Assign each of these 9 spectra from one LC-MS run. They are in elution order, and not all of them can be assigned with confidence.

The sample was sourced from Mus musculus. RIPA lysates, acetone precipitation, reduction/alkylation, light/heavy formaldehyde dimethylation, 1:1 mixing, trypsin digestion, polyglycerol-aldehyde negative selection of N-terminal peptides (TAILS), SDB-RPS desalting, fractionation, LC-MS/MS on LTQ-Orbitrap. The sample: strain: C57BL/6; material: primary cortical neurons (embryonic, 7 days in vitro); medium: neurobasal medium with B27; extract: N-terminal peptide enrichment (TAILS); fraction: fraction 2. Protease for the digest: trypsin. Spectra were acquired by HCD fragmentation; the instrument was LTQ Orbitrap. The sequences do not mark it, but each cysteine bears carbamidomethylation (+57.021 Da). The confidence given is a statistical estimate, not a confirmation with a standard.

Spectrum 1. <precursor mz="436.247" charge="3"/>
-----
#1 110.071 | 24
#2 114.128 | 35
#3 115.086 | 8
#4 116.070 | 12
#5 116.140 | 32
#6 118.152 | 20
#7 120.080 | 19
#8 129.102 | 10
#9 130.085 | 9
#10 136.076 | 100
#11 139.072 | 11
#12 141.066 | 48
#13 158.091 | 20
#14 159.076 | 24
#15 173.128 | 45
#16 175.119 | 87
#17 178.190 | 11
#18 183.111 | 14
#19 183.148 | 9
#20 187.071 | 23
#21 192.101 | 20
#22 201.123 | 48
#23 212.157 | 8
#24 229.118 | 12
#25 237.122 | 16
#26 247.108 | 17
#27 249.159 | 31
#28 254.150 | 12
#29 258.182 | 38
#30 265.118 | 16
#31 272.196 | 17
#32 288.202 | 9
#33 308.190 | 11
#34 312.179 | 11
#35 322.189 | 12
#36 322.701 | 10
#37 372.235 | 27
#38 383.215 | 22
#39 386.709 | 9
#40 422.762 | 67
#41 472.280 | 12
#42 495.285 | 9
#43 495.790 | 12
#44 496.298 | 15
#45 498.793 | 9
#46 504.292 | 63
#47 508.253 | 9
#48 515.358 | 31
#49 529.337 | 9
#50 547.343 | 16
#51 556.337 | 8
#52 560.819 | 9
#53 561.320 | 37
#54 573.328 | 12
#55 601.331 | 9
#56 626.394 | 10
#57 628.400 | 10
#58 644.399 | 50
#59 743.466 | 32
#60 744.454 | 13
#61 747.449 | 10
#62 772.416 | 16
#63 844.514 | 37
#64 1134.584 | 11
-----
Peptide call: ADLYTVESK[Dimethyl]K[Dimethyl]P (confidence 90%)
Modifications: dimethylation on K9 and dimethylation on K10
Backbone bonds with an ion: 8 of 10
Precursor neutral mass: 1305.719 Da
Fragment assignments: 136.076 is imm(Y) | 422.762 is y7++ | 504.292 is y8++ | 644.399 is y5 | 258.182 is y4++ | 844.514 is y7 | 743.466 is y6 | 515.358 is y4 | 372.235 is y6++ | 159.076 is a2 | 187.071 is b2 | 272.196 is y2 | 116.070 is y1 | 626.394 is y5-H2O | 322.701 is y5++ | 495.285 is y8-H2O++ | 529.337 is internal-ESK[Dimethyl]K[Dimethyl]

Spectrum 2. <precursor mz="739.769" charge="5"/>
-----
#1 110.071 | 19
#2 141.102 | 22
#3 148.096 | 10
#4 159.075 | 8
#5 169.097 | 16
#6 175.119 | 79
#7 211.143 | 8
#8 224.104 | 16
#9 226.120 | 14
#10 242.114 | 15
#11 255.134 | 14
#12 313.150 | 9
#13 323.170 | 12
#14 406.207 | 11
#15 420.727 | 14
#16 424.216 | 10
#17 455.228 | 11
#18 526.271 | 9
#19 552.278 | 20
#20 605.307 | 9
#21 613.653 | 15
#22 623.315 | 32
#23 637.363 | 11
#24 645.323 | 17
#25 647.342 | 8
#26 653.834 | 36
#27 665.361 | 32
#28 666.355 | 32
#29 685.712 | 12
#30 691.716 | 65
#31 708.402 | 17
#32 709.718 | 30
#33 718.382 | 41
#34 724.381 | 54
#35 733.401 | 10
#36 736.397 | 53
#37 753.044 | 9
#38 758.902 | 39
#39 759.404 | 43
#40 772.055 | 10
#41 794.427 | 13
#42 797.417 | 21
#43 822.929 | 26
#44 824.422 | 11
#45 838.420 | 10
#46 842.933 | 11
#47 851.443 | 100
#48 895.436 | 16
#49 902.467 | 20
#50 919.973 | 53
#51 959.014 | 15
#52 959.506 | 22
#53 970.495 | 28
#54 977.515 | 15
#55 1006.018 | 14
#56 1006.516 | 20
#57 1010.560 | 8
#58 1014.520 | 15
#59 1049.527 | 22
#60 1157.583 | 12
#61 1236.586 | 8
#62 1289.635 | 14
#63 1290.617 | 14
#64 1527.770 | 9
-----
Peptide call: APPQTQLPSGASSGTGSASATHGGAPLPGTRGPGASVHDR as its M+2 isotope (confidence 90%)
Modifications: none
Backbone bonds with an ion: 19 of 39
Precursor neutral mass: 3693.809 Da (M+2 peak)
Fragment assignments: 851.443 is y18++ | 175.119 is y1 | 736.397 is b7 | 919.973 is y19++ | 759.404 is y15++ iso1 | 718.382 is b7-H2O | 758.902 is y15++ | 653.834 is y13++ | 623.315 is b6 | 665.361 is internal-PPQTQL | 970.495 is y20++ | 822.929 is y17++ | 1049.527 is y22++ | 959.506 is b10-H2O | 141.102 is a2 | 902.467 is b9-H2O | 552.278 is internal-PPQTQ | 1006.516 is y21++ iso1 | 110.071 is imm(H) | 645.323 is y13-NH3++ | 708.402 is a7 | 224.104 is internal-PSG-H2O | 895.436 is y9 | 169.097 is b2 | 242.114 is internal-PSG | 977.515 is b10 | 613.653 is y19+++ | 1006.018 is y21++ | 1289.635 is y13-NH3 | 226.120 is internal-PQ | 794.427 is y16++ | 323.170 is internal-PPQ | 824.422 is y27+++ | 455.228 is internal-PQTQ | 842.933 is y18-NH3++ | 424.216 is internal-PPQT | 838.420 is y8 | 605.307 is y12++ | 313.150 is internal-PSGA | 526.271 is y4 | 647.342 is y20+++ | 211.143 is internal-LP | 159.075 is internal-AS

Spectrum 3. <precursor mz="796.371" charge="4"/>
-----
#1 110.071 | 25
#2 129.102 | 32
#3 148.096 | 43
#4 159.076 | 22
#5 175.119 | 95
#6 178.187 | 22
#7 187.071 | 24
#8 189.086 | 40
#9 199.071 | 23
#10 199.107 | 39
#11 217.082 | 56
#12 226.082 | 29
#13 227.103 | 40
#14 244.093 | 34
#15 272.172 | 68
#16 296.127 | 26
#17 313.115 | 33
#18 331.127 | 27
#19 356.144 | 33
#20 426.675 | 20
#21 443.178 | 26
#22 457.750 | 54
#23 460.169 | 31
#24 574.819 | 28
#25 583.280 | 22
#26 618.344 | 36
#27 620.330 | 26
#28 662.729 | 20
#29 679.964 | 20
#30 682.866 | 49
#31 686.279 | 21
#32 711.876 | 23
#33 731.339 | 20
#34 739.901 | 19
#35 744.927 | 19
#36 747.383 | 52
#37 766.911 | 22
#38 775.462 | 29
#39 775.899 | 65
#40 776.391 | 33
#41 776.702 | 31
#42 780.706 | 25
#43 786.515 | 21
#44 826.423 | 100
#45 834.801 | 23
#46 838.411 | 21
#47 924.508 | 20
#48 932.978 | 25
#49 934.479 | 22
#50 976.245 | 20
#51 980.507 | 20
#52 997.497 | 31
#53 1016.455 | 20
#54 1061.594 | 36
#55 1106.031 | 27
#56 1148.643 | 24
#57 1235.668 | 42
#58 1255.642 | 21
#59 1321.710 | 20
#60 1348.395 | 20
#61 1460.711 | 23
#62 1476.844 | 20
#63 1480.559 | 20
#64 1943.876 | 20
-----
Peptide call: SENESLSPEESENVTGEESSGSMAK[Dimethyl]VK[Dimethyl]ER (confidence 85%)
Modifications: dimethylation on K25 and dimethylation on K27
Backbone bonds with an ion: 13 of 28
Precursor neutral mass: 3181.455 Da
Fragment assignments: 826.423 is y15++ | 175.119 is y1 | 775.899 is y14++ | 217.082 is b2 | 747.383 is y13++ | 682.866 is y12++ | 1235.668 is y11 | 189.086 is a2 | 227.103 is internal-PE | 199.107 is internal-PE-CO | 618.344 is y11++ | 244.093 is internal-EN | 313.115 is b3-H2O | 356.144 is internal-PEE | 460.169 is b4 | 997.497 is y18++ | 226.082 is internal-EN-H2O | 574.819 is y10++ | 331.127 is b3 | 443.178 is internal-SPEE | 932.978 is y17++ | 1148.643 is y10 | 187.071 is internal-GE | 199.071 is b2-H2O | 159.076 is internal-TG | 786.515 is y6

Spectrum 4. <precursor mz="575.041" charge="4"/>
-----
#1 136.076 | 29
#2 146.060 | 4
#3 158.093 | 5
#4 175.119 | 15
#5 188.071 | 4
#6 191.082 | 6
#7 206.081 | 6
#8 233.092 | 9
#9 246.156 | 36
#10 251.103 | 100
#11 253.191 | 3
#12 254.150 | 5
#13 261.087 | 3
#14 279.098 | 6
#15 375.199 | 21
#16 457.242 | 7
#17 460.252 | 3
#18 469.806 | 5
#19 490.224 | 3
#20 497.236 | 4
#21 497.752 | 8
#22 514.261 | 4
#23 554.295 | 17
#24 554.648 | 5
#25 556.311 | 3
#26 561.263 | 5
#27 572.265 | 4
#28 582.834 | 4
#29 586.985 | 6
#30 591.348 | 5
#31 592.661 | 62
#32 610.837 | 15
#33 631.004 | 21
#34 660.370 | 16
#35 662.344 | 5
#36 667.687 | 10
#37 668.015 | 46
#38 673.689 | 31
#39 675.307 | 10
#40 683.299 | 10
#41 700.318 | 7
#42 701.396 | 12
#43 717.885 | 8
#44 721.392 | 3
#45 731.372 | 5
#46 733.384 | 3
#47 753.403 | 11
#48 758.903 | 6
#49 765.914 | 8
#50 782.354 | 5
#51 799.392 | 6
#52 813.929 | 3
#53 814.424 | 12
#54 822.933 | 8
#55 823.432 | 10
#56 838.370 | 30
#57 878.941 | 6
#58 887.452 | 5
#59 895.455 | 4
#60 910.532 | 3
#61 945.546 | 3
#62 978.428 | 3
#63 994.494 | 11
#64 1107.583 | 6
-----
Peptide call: DYQDNK[Dimethyl]ADVILK[Dimethyl]YNADEAR (confidence 85%)
Modifications: dimethylation on K6 and dimethylation on K12
Backbone bonds with an ion: 17 of 18
Precursor neutral mass: 2296.135 Da
Fragment assignments: 251.103 is a2 | 592.661 is y15+++ | 246.156 is y2 | 673.689 is y17+++ | 838.370 is y7 | 136.076 is imm(Y) | 631.004 is y16+++ | 375.199 is y3 | 554.295 is y9++ | 660.370 is y11++ | 175.119 is y1 | 610.837 is y10++ | 994.494 is y8 | 753.403 is y13++ | 675.307 is y6 | 497.752 is y8++ | 717.885 is y12++ | 457.242 is internal-DNK[Dimethyl]A | 1107.583 is y9 | 279.098 is b2 | 561.263 is y5 | 158.093 is y1-NH3 | 554.648 is y14+++ | 514.261 is internal-QDNK[Dimethyl] | 895.455 is b15-H2O++ | 490.224 is y4 | 261.087 is b2-H2O | 721.392 is b12-H2O++

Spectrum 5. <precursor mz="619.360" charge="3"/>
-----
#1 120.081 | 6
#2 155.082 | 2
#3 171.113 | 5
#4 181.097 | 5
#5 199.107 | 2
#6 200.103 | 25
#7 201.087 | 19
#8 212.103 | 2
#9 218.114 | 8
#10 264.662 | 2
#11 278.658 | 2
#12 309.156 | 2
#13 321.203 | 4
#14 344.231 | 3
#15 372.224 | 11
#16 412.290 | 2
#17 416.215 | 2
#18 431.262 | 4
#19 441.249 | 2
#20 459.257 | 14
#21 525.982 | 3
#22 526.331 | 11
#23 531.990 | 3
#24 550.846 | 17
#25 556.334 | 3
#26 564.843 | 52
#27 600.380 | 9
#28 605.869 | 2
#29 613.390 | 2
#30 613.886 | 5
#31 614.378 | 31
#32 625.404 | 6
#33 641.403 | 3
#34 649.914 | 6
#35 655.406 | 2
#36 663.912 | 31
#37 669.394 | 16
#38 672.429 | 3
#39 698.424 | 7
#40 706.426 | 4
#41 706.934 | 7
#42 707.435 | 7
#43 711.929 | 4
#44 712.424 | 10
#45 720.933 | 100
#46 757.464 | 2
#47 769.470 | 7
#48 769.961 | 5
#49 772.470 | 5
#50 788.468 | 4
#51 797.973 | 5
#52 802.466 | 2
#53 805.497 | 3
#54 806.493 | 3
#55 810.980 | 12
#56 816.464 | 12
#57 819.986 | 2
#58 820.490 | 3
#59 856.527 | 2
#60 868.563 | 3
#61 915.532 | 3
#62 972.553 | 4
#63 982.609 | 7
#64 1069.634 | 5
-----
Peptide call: NTK[Dimethyl]SPLFVGK[Dimethyl]VVNPTQA (confidence 85%)
Modifications: dimethylation on K3 and dimethylation on K10
Backbone bonds with an ion: 12 of 16
Precursor neutral mass: 1855.058 Da
Fragment assignments: 720.933 is b13++ | 564.843 is b10++ | 663.912 is b12++ | 614.378 is b11++ | 200.103 is y2-H2O | 201.087 is y2-NH3 | 669.394 is b6 | 459.257 is b4 | 816.464 is b7 | 810.980 is b15-H2O++ | 372.224 is b3 | 712.424 is b13-NH3++ | 218.114 is y2 | 120.081 is imm(F) | 171.113 is internal-PT-CO | 181.097 is internal-PT-H2O | 711.929 is b13-H2O++ | 972.553 is b9 | 788.468 is a7 | 431.262 is a4 | 556.334 is b10-NH3++ | 915.532 is b8 | 344.231 is a3 | 641.403 is a6 | 820.490 is b15++ iso1 | 412.290 is internal-VGK[Dimethyl]V | 416.215 is y4 | 441.249 is b4-H2O | 819.986 is b15++ | 199.107 is internal-PT | 605.869 is b11-NH3++ | 278.658 is b5++ | 212.103 is internal-NP

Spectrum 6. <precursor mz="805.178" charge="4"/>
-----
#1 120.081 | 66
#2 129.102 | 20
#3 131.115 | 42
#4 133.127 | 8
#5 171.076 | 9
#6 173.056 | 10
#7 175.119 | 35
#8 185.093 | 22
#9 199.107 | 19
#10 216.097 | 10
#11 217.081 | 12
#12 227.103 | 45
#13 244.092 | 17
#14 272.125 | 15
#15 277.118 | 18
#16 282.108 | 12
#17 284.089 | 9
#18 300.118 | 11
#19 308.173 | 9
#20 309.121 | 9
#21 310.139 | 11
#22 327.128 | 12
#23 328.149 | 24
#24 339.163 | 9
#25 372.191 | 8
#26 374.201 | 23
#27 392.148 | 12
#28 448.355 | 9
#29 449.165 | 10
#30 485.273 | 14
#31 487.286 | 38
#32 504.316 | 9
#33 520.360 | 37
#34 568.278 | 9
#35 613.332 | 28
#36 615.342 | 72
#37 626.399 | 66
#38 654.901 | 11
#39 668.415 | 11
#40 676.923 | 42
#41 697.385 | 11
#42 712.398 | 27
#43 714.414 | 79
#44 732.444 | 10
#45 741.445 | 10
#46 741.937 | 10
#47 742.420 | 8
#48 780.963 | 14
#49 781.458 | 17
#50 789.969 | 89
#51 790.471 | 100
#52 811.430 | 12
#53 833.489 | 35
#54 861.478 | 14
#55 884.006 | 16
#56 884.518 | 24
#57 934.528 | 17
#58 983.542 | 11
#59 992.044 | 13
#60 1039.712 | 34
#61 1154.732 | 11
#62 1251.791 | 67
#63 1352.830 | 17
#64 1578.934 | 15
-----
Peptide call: [Dimethyl:2H(4)]-QSQIQVFEDGADTTSPETPDSSASK[Dimethyl:2H(4)]VLK[Dimethyl:2H(4)]R (confidence 40%)
Precursor neutral mass: 3216.683 Da
Fragment assignments: 790.471 is y14++ iso1 | 789.969 is y14++ | 1251.791 is y11 | 626.399 is y11++ | 120.081 is imm(F) | 227.103 is internal-PE | 676.923 is y12++ | 520.360 is y9++ | 175.119 is y1 | 833.489 is y15++ | 1039.712 is y9 | 328.149 is internal-PET | 185.093 is internal-SP | 199.107 is internal-TP | 277.118 is internal-FE | 781.458 is y14-NH3++ | 1352.830 is y12 | 934.528 is y17++ | 244.092 is internal-DGA | 884.006 is y16++ | 1578.934 is y14 | 780.963 is y14-H2O++ | 992.044 is y18++ | 392.148 is internal-FED | 217.081 is internal-DT | 282.108 is internal-PDS-H2O | 1154.732 is y10 | 668.415 is y12-NH3++ | 300.118 is internal-PDS | 310.139 is internal-PET-H2O | 983.542 is y18-NH3++ | 216.097 is internal-SQ | 732.444 is y13-H2O++ | 449.165 is internal-FEDG | 741.445 is y13++ | 173.056 is internal-DG | 448.355 is y3 | 133.127 is a1

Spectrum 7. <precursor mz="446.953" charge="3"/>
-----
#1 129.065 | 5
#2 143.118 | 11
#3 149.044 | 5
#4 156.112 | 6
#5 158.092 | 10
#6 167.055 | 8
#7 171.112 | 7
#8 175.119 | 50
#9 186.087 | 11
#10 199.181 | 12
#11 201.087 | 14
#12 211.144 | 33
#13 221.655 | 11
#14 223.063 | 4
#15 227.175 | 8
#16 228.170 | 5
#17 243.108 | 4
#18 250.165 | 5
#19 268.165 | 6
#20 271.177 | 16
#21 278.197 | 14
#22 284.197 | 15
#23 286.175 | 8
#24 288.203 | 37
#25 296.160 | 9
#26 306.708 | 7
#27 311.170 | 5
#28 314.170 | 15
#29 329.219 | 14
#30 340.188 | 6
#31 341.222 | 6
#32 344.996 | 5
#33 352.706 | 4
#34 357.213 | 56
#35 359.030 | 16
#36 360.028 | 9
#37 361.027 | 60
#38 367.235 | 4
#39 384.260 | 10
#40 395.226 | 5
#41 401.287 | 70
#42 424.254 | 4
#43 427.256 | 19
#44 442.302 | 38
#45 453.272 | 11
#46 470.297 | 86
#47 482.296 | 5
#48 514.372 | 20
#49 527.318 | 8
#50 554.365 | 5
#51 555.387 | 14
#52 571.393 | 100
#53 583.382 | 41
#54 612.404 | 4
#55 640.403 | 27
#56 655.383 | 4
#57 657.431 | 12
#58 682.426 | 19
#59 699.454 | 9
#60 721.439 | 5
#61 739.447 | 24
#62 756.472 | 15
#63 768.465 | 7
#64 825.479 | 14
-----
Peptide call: AK[Dimethyl]ELLGQGLLLR (confidence 90%)
Modifications: dimethylation on K2
Backbone bonds with an ion: 10 of 11
Precursor neutral mass: 1337.837 Da
Fragment assignments: 571.393 is y5 | 470.297 is b4 | 401.287 is y3 | 357.213 is b3 | 175.119 is y1 | 583.382 is b5 | 442.302 is a4 | 288.203 is y2 | 211.144 is b2-NH3 | 640.403 is b6 | 739.447 is y7-NH3 | 514.372 is y4 | 682.426 is y6-NH3 | 271.177 is y2-NH3 | 756.472 is y7 | 284.197 is internal-LLG | 825.479 is b8 | 329.219 is a3 | 555.387 is a5 | 199.181 is internal-LL-CO | 453.272 is b4-NH3 | 186.087 is internal-GQ | 143.118 is internal-LG-CO | 384.260 is y3-NH3 | 158.092 is y1-NH3 | 699.454 is y6 | 227.175 is internal-LL | 286.175 is internal-K[Dimethyl]E | 171.112 is internal-LG | 768.465 is b7 | 268.165 is internal-K[Dimethyl]E-H2O | 340.188 is b3-NH3 | 228.170 is b2 | 554.365 is y5-NH3 | 612.404 is a6 | 243.108 is internal-GQG

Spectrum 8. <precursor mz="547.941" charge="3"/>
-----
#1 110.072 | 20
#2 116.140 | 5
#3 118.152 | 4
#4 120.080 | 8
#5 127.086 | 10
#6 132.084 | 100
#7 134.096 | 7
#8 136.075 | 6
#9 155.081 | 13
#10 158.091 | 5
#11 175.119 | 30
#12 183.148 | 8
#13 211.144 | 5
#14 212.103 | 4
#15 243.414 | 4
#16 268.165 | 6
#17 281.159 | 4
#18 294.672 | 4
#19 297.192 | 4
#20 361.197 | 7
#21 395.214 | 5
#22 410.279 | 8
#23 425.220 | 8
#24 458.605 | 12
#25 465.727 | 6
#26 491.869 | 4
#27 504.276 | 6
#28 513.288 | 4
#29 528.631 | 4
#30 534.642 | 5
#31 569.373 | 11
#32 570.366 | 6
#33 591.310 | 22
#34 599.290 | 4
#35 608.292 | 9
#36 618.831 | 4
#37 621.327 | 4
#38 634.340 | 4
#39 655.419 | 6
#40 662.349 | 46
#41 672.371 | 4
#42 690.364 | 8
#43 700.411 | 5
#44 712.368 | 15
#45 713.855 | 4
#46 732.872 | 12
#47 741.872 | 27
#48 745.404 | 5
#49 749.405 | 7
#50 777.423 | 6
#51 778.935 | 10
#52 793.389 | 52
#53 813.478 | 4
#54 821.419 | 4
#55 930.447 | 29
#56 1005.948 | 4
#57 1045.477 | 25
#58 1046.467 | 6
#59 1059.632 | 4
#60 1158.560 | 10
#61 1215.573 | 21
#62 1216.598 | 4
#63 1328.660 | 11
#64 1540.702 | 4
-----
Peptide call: [Dimethyl]-MGPLGLDHMASSIER (confidence 90%)
Modifications: dimethylation on the N-terminus
Backbone bonds with an ion: 11 of 14
Precursor neutral mass: 1640.801 Da
Fragment assignments: 132.084 is a1 | 793.389 is y7 | 662.349 is y6 | 175.119 is y1 | 930.447 is y8 | 741.872 is y14++ | 1045.477 is y9 | 591.310 is y5 | 1215.573 is y11 | 110.072 is imm(H) | 712.368 is b7 | 155.081 is internal-GP | 732.872 is y14-H2O++ | 1328.660 is y12 | 127.086 is internal-GP-CO | 1158.560 is y10 | 608.292 is y11++ | 183.148 is internal-PL-CO | 425.220 is b8++ | 504.276 is y4 | 465.727 is y8++ | 268.165 is internal-GPL | 211.144 is internal-PL | 158.091 is y1-NH3 | 599.290 is y11-H2O++

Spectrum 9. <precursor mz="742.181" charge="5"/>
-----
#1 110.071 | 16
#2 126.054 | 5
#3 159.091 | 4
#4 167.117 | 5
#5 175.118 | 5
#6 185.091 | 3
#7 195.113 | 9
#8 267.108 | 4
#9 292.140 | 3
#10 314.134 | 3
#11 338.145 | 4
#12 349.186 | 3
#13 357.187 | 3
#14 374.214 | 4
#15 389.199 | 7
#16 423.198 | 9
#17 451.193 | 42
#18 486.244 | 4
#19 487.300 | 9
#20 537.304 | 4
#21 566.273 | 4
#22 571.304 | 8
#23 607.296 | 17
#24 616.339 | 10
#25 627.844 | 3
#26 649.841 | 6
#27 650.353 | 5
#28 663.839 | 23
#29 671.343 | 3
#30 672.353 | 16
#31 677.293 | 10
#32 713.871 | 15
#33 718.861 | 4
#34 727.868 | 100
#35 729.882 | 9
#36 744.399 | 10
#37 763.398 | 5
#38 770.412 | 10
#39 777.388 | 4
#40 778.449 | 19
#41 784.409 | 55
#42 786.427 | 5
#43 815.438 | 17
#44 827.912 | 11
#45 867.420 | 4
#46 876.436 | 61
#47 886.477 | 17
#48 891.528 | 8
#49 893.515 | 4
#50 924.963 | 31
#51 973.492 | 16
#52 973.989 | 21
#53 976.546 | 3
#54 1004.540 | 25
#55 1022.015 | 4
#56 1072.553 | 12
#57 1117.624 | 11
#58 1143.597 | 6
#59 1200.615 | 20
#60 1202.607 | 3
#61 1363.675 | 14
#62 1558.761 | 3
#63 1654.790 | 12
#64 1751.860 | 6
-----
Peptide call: AAEHPEPPK[Butyryl]GELQLPPPPPPGHYGAWAAQELQAR (confidence 30%)
Precursor neutral mass: 3705.869 Da
Fragment assignments: 727.868 is b13++ | 876.436 is y16++ | 784.409 is b14++ | 924.963 is y17++ | 663.839 is b12++ | 973.989 is y18++ iso1 | 1200.615 is y11 | 607.296 is b11++ | 815.438 is y7 | 886.477 is y8 | 110.071 is imm(H) | 973.492 is y18++ | 1363.675 is y12 | 1072.553 is y9 | 827.912 is y15++ | 616.339 is y5 | 744.399 is y6 | 487.300 is y4 | 195.113 is internal-PP | 1751.860 is y16 | 1143.597 is y10 | 167.117 is internal-PP-CO | 175.118 is y1 | 718.861 is b13-H2O++ | 267.108 is internal-EH | 374.214 is y3 | 486.244 is internal-PPPGH | 1022.015 is y19++ | 338.145 is internal-AEH | 159.091 is imm(W) | 292.140 is internal-PGH | 349.186 is internal-PPPG | 357.187 is y3-NH3